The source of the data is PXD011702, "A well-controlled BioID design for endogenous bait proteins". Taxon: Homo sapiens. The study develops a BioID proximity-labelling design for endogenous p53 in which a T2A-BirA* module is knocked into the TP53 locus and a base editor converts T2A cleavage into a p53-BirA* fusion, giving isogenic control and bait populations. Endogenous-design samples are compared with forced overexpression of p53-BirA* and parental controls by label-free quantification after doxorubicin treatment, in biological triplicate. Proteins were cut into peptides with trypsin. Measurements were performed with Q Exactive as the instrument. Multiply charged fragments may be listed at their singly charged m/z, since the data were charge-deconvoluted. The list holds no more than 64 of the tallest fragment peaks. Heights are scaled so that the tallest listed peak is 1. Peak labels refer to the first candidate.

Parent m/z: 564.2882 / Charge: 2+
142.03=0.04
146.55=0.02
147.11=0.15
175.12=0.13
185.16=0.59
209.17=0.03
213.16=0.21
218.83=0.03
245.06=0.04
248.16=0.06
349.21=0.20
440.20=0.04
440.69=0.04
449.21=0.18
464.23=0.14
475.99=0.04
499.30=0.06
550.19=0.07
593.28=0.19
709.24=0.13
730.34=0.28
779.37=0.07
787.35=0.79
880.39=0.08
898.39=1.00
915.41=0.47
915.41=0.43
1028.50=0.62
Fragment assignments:
- y8-NH3, 898.39
- y7, 787.35
- y9, 1028.50
- a2, 185.16
- y8, 915.41
- y6, 730.34
- b2, 213.16
- y3, 349.21
- y5, 593.28
- y8-H2O(2+), 449.21
- y1, 147.11
- y4, 464.23
- b7, 779.37
- y2, 248.16
Peptide call: VLQGHEDTTK
Match confidence: very high, 99%
Modified residues: none | Chemical formula: C47H78N14O18 | Calculated monoisotopic mass: 1126.5619 Da | Error: -0.0 ppm | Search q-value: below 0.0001 | Protein: TBC1 domain family member 8 (TBC1D8, O95759) | Location: 790-799 | Precursor neutral mass: 1126.562 Da